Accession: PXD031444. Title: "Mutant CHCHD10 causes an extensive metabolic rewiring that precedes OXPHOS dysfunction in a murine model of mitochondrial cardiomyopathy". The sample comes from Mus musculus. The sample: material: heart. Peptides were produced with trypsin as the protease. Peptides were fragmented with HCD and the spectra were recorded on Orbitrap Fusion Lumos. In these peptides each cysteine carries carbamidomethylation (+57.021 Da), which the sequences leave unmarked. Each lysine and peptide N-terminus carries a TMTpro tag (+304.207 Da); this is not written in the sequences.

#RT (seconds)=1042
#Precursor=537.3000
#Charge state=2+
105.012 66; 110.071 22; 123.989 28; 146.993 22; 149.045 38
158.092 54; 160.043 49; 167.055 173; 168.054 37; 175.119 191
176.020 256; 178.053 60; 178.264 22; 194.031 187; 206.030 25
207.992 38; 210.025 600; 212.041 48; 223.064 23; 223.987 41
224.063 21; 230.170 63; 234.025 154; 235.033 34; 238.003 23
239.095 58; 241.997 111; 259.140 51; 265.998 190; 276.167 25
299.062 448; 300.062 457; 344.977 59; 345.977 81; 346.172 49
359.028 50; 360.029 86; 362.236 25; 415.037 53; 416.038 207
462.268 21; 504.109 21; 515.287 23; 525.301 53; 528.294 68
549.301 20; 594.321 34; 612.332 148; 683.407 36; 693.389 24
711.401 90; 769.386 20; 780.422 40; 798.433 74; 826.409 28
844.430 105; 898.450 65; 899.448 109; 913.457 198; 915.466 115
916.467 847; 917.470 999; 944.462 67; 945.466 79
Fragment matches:
m/z 175.119: y1 +R
m/z 276.167: y2 +T
m/z 462.268: y4 +VS
m/z 549.301: y5 +S
m/z 362.236: b1 +G
m/z 525.301: b2 +Y
m/z 612.332: b3 +S
m/z 711.401: b4 +V
m/z 798.433: b5 +S
m/z 158.092: y1-NH3
m/z 259.140: y2-NH3
m/z 346.172: y3-NH3
m/z 594.321: b3-H2O
m/z 693.389: b4-H2O
m/z 780.422: b5-H2O
m/z 683.407: a4
m/z 528.294: precursor-H2O++
Plausible peptides:
- GYSVSTR, 90%
Modified residues: only the fixed ones; Formula: C40[13C]7H77N11[15N]2O15; Calculated monoisotopic mass: 1072.5838 Da; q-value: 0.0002; Organism: Mus musculus; Neutral mass: 1072.585 Da